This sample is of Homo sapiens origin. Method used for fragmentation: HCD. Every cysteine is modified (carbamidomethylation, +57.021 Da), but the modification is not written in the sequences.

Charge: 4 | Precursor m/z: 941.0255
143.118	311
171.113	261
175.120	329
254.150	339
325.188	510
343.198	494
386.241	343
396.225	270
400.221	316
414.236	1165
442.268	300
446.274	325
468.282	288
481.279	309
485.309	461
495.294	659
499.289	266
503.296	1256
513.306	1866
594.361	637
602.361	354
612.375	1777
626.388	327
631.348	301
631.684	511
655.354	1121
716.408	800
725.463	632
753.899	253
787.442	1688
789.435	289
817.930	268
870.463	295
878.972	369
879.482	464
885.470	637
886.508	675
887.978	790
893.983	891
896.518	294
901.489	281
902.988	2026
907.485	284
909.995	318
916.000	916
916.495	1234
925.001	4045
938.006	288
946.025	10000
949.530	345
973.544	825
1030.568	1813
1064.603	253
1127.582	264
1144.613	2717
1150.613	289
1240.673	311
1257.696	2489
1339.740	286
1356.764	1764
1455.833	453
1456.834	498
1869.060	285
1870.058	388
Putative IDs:
  LGISKGGELCLSMASFLKGITAAVVINGSVANVGGTLR - 90%
Monoisotopic mass: 3760.0379 Da | Taxon: Homo sapiens | Neutral mass: 3760.073 Da
Fragment matches: a2 at 143.118, b2 at 171.113, y1 at 175.120, int GITA at 343.198, int GISK at 386.241, y4 at 446.274, y5 at 503.296, y6 at 602.361, y7 at 716.408, y8 at 787.442, y9 at 886.508, b18-H2O++ at 938.006, y10 at 973.544, y11 at 1030.568, y12-NH3 at 1127.582, y12 at 1144.613, y13-NH3 at 1240.673, y13 at 1257.696, y14-NH3 at 1339.740, y14 at 1356.764, y15 at 1455.833, y15 13C at 1456.834, y20 at 1869.060, y20 13C at 1870.058